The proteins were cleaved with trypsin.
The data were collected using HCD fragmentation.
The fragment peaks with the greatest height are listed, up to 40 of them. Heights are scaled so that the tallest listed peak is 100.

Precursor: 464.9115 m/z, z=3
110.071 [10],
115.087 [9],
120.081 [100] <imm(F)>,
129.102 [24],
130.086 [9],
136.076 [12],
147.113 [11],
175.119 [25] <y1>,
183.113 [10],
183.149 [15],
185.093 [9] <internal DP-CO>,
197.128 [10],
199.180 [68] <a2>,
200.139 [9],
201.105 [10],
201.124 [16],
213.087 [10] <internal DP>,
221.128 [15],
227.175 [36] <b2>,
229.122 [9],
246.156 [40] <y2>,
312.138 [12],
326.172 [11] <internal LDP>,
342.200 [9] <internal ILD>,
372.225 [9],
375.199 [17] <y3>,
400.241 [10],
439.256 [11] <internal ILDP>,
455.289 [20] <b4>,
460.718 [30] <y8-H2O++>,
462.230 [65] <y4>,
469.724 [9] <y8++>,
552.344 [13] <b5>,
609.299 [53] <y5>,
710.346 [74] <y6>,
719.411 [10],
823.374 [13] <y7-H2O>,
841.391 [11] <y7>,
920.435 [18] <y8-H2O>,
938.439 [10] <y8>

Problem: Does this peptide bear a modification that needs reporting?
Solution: No, there is none to report.

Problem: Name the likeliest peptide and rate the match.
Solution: IILDPMTFSEAR
Confidence: 99%
Also possible: none close

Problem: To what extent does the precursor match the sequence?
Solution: The calculated value is m/z 464.9112, and the resulting error is +0.6 ppm.

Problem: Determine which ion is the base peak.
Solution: m/z 120.081 is imm(F): the immonium ion of phenylalanine.

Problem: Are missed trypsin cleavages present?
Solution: No missed cleavages.